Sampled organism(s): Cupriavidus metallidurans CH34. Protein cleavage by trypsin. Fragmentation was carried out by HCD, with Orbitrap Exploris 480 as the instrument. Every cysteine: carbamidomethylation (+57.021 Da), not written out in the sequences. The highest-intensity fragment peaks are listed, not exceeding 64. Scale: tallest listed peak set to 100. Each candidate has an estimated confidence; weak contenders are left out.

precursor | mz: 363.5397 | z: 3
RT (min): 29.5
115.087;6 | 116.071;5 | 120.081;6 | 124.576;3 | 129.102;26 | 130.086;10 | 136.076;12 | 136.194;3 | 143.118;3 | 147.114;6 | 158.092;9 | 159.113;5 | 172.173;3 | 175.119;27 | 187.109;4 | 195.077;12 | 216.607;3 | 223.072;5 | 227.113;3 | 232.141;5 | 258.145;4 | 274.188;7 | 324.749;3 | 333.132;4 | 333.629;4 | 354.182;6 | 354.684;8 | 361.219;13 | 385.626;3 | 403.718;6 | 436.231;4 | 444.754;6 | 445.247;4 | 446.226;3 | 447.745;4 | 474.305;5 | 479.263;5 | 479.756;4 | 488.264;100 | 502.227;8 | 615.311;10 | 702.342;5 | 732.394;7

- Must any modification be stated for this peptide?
  No.

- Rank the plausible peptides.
  ISREELSVR (confidence 0.99)

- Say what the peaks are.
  {"158.092": "y1-NH3", "159.113": "SV-CO internal", "175.119": "y1", "187.109": "SV internal", "274.188": "y2", "361.219": "y3", "436.231": "y7-NH3^2", "444.754": "y7^2", "474.305": "y4", "479.263": "y8-H2O^2", "479.756": "y8-NH3^2", "488.264": "y8^2", "502.227": "SREE internal", "615.311": "b5", "732.394": "y6"}

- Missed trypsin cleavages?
  1, namely after R3.